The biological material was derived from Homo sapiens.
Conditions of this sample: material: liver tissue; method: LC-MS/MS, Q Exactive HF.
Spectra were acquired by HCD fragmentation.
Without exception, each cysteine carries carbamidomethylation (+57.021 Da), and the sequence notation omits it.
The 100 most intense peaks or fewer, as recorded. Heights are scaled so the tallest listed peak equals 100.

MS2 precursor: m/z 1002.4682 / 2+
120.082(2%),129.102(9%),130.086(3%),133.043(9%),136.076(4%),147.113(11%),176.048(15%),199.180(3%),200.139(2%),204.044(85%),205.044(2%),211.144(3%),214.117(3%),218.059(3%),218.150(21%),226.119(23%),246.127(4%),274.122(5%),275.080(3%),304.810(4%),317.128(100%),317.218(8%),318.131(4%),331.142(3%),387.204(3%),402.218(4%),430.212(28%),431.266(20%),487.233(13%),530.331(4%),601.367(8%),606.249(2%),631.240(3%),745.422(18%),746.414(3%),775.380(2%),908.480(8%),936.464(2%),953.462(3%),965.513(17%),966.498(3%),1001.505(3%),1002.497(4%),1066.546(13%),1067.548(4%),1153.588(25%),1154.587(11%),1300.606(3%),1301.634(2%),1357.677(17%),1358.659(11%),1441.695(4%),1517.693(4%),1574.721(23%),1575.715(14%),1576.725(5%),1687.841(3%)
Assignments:
| m/z | ion |
|---|---|
| 147.113 | y1 |
| 218.150 | y2 |
| 317.218 | y3 |
| 431.266 | y4 |
| 530.331 | y5 |
| 601.367 | y6 |
| 745.422 | y8 |
| 908.480 | y9 |
| 965.513 | y10 |
| 1066.546 | y11 |
| 1153.588 | y12 |
| 1357.677 | y14 |
| 1517.693 | y15 |
| 1574.721 | y16 |
| 204.044 | b1 |
| 317.128 | b2 |
| 430.212 | b3 |
| 487.233 | b4 |
| 129.102 | y1-H2O |
| 130.086 | y1-NH3 |
| 200.139 | y2-H2O |
| 176.048 | a1 |
| 402.218 | a3 |
| 214.117 | int. VN |
| 218.059 | int. GC |
| 275.080 | int. GCG |
| 331.142 | int. IGC |
| 120.082 | imm. F |
| 133.043 | imm. C(cam) |
| 136.076 | imm. Y |
| 318.131 | b2 isotope |
| 1067.548 | y11 isotope |
| 1154.587 | y12 isotope |
| 1575.715 | y16 isotope |
| 1576.725 | y16 2nd isotope |
Peptide call: [Carbamyl]-CLIGCGFSTGYGSAVNVAK
Match confidence: near certain
Backbone bonds with an ion: 16 of 18
Observed mass: 2002.922 Da